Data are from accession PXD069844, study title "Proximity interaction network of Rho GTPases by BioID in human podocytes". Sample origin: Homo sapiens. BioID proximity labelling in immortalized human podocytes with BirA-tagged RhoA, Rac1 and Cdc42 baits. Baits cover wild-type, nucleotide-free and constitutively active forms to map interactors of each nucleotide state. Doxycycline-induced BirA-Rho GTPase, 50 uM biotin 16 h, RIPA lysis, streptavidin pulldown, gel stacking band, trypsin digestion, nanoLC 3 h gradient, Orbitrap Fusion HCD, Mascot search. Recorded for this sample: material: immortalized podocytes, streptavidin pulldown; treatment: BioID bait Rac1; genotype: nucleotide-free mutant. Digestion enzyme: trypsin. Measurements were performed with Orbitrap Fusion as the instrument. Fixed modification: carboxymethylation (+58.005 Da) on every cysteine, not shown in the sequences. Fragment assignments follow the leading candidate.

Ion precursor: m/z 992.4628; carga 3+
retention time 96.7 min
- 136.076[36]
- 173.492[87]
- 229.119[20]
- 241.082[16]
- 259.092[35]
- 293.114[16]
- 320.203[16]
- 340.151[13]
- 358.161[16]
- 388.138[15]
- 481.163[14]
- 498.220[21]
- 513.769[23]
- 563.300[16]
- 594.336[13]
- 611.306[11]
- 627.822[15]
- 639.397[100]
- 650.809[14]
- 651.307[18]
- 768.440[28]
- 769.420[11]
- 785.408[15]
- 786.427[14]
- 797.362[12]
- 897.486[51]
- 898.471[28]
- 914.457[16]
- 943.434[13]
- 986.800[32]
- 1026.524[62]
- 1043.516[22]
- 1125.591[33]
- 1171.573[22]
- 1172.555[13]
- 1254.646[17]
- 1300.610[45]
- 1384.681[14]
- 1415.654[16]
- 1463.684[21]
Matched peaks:
639.397 → y6+
320.203 → y6++
768.440 → y7+
897.486 → y8+
1026.524 → y9+
513.769 → y9++
1125.591 → y10+
563.300 → y10++
1254.646 → y11+
627.822 → y11++
229.119 → b2+
358.161 → b3+
785.408 → b7+
914.457 → b8+
1043.516 → b9+
1171.573 → b10+
1300.610 → b11+
650.809 → b11++
1463.684 → b12+
1415.654 → y24-H2O++
340.151 → b3-H2O+
498.220 → b5-H2O+
611.306 → b6-H2O+
986.800 → parent-NH3+++
241.082 → int. EE-H2O
259.092 → int. EE
293.114 → int. EY
388.138 → int. EEE
136.076 → Y immonium
651.307 → b11++ 13C
Interpretation: [+27.9949]-VTEGTIREEQEYEEEVEEEPRPAAK - 0.90
Mods: formylation on the N-terminus | Theoretical neutral mass: 2974.3680 Da | Precursor error: -0.5 ppm | Explained intensity: 78% | Bond coverage: 14 of 24 | Species: Homo sapiens | Residues the ladder does not order: V1-T2, G4-R7, P20-K25